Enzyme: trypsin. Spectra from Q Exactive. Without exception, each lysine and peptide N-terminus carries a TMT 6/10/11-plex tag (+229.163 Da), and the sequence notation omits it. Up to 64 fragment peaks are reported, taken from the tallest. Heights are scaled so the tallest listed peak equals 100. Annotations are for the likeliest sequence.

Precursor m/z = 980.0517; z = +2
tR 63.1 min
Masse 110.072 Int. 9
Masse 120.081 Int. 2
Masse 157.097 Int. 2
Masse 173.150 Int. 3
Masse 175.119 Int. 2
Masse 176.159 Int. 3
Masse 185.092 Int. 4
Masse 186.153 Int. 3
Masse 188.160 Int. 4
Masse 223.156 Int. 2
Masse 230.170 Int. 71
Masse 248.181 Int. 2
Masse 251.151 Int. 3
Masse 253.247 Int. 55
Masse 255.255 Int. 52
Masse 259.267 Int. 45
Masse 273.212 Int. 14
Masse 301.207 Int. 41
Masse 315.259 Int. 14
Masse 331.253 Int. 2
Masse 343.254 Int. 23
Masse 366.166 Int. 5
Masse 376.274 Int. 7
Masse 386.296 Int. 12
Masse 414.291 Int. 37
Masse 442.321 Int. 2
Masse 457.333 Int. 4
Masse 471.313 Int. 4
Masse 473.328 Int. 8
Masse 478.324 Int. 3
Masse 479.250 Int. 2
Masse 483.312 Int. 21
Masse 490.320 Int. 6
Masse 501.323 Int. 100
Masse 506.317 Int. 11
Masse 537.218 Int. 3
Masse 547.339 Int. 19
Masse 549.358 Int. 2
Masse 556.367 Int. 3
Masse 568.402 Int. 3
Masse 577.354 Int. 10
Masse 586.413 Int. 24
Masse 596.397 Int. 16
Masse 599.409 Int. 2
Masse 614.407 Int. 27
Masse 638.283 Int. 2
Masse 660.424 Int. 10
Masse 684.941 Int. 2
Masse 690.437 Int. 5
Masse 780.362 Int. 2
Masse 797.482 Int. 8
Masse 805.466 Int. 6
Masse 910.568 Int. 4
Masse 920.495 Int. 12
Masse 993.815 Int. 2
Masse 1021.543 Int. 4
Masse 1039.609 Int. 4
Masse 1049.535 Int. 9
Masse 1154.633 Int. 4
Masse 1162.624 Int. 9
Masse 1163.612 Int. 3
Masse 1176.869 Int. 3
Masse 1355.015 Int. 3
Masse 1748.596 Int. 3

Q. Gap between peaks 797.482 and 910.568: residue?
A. The spacing of 113.086 matches leucine or isoleucine (L/I), whose residue mass is 113.084.

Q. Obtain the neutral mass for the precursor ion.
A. Take the m/z, subtract 1.00728, multiply what remains by 2, and you get 1958.089 Da.

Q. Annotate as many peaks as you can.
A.
y1	376.274
y2	490.320
y3	547.339
y4	660.424
y5	797.482
y6	910.568
y7	1039.609
y8	1154.633
b1	343.254
b2	506.317
b3	577.354
b4	690.437
b5	805.466
b6	920.495
b7	1049.535
b8	1162.624
a1	315.259
a2	478.324
a3	549.358
a7	1021.543
imm(H)	110.072
tag ion	230.170

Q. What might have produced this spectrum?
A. LYALDDELHLGNK (firm, 99%)

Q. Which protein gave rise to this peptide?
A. Uncharacterized protein (KIW84_076665, A0A9D5A3S9, Pisum sativum), residues 133 to 145.

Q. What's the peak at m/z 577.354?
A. What appears at m/z 577.354 is b3, namely the first 3 residues (LYA), charge 1+.

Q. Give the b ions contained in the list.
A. b1, b2, b3, b4, b5, b6, b7 and b8.